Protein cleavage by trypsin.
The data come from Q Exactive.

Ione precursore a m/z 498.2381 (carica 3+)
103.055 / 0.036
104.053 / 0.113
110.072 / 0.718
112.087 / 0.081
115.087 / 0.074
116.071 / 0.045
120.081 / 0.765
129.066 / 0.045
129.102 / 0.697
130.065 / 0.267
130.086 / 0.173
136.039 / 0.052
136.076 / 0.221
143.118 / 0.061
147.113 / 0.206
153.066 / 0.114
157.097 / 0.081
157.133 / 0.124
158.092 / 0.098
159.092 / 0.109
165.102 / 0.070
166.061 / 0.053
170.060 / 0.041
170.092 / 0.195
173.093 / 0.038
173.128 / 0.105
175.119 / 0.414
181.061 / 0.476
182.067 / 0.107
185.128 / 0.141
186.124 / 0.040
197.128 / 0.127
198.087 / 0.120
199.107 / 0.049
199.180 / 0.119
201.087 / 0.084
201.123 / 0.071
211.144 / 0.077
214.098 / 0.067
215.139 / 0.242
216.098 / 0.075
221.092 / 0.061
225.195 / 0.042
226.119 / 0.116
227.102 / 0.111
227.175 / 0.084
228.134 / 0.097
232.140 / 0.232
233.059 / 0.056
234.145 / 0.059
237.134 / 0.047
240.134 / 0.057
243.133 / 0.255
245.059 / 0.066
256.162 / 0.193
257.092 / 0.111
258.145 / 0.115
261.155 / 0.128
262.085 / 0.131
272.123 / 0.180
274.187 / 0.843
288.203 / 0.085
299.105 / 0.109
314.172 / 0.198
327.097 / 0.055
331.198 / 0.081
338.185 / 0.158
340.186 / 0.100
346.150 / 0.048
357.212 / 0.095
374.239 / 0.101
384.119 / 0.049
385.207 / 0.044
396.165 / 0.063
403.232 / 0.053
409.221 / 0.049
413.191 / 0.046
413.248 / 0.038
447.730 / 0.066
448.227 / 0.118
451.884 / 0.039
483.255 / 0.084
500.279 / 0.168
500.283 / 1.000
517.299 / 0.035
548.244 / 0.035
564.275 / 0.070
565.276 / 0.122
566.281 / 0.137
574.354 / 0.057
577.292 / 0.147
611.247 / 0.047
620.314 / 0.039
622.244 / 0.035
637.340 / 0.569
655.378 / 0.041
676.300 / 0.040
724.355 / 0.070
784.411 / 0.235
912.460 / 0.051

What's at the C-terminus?
That is arginine (R).

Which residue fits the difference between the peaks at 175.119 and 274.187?
Taking the difference yields 99.068, in agreement with valine (V), residue mass 99.068.

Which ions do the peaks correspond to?
175.12 is y1, 274.19 is y2, 403.23 is y3, 500.28 is y4, 637.34 is y5, 784.41 is y6, 912.46 is y7, 262.09 is b2, 158.09 is y1-NH3, 483.26 is y4-NH3, 620.31 is y5-NH3, 447.73 is y7-H2O++, 448.23 is y7-NH3++, 198.09 is b2-CH4SO, 245.06 is b2-NH3, 413.19 is int QFH, 104.05 is M immonium, 110.07 is H immonium, 112.09 is R-NH3 immonium, 120.08 is F immonium, 136.08 is Y immonium

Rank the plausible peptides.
{"NM(+15.99)YGVQFHPEVR": "confident, 99%"}

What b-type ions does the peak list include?
b2.